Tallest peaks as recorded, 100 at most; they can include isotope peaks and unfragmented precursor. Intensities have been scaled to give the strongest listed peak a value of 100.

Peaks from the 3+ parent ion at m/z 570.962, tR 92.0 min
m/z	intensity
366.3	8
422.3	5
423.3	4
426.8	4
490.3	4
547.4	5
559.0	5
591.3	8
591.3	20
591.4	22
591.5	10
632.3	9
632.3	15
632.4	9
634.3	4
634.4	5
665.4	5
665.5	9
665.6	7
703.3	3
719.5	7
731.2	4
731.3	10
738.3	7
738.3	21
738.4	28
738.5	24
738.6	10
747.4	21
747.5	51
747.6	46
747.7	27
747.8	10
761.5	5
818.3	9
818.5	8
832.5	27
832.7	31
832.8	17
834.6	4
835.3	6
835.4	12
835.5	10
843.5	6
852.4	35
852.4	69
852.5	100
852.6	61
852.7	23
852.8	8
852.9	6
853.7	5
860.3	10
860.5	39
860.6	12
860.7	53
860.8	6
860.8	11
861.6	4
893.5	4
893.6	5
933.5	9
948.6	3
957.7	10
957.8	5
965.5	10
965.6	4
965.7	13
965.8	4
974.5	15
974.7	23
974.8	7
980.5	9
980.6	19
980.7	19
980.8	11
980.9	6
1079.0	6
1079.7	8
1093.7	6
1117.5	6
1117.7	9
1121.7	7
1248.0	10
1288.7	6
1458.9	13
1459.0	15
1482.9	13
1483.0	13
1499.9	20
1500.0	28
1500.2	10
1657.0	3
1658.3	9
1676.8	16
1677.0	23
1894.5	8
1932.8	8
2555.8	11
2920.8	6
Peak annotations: b3 or b6^2 at 366.3, b5 at 632.3, y5 at 665.5, a6 at 703.3, b6 at 731.3, y6-NH3 at 761.5, b7 at 818.3, y7 at 893.6, b8 at 933.5, y8 at 980.7, y9 at 1079.7, b11 at 1288.7, y12 at 1459.0
Top candidate: DHIEHVSDLLEYLK
Chance of being right: 0.65
Competing matches: anything else, 0.35
Precursor neutral mass: 1709.864 Da

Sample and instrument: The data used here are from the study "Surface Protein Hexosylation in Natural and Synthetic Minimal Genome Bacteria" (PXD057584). Species in the dataset: Mycoplasmoides genitalium G37 and Mycoplasma mycoides subsp. capri str. GM12. Stationary-phase cells grown in SP4 with maltose, PBS-washed, osmotically lysed, membranes pelleted at 36,000 x g; Rapigest, reduction/alkylation, trypsin/Lys-C digest, C18 cleanup; nanoLC C18 on Orbitrap Velos Pro, top-18 CID DDA. Experimental condition: strain: JCVI-Syn3A; material: membrane-enriched cell fraction; genotype: synthetic minimal genome; medium: SP4 medium with 3 mg/mL maltose; time: stationary phase; extract: trypsin/Lys-C digest, C18 cleanup. The digestion used trypsin. Spectra were acquired on LTQ Orbitrap Velos Pro. Fragment tolerance: 0.5 m/z.